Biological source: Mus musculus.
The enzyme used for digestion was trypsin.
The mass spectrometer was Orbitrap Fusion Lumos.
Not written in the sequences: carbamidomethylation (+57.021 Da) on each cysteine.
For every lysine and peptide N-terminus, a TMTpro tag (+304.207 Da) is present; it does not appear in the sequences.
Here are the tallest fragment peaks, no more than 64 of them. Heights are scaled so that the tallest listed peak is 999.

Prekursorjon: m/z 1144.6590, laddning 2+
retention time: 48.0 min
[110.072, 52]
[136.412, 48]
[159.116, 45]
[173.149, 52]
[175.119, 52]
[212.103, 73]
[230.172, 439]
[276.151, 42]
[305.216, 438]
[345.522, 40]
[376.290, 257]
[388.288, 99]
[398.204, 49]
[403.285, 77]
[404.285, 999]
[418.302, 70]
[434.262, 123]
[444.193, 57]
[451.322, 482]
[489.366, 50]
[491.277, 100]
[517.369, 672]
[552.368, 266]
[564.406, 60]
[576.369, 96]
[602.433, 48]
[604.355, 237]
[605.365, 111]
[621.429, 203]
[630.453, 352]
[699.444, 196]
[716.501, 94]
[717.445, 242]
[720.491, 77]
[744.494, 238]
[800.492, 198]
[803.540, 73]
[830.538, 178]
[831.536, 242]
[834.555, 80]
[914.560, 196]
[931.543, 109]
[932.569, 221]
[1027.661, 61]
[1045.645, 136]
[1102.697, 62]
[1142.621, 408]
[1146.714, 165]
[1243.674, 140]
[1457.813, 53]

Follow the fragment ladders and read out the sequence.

The precursor appears at m/z 1144.6590 with charge 2+; its neutral mass is 2287.303 Da.

y fragments, read from the C-terminus, starting with one water and one proton (19.018):
y1 451.322: +432.304 = K(+304.21)
y2 552.368: +101.046 = T
y3 699.444: +147.076 = F
y4 800.492: +101.048 = T
y(n) 1142.621: +342.129 = a stretch of undetermined residues
y(n) 1243.674: +101.053 = T
y(n) 1457.813: +214.139 = possibly L/I + T (order not shown)
Delta (MH+ - last y): 830.50 = a stretch of undetermined residues

Here is the b series, read from the N-terminus and starting from a proton (1.007):
b1 404.285: +403.278 = V with the terminal +304.21
b2 517.369: +113.084 = L/I
b3 630.453: +113.084 = L/I
b4 744.494: +114.041 = N
b5 831.536: +87.042 = S
b6 932.569: +101.033 = T
b7 1045.645: +113.076 = L/I

From these steps alone: VLLNSTLT[gap 342.129]TFTK. L = Leu or Ile.

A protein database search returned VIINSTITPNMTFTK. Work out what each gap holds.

PNM weighs 342.136, for the gap of 342.129.
Total: 2287.311 Da calculated, 2287.303 Da from the precursor.

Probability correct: 0.90
Ions assigned:
212.10  int. PN
305.22  whole tag
376.29  a1
404.29  b1
444.19  int. TPNM
451.32  y1
489.37  a2
517.37  b2
552.37  y2
630.45  b3
699.44  y3
716.50  a4
744.49  b4
800.49  y4
803.54  a5
831.54  b5
914.56  b6-18
932.57  b6
1027.66  b7-18
1045.65  b7
1142.62  y7
1146.71  b8
1243.67  y8
1457.81  y10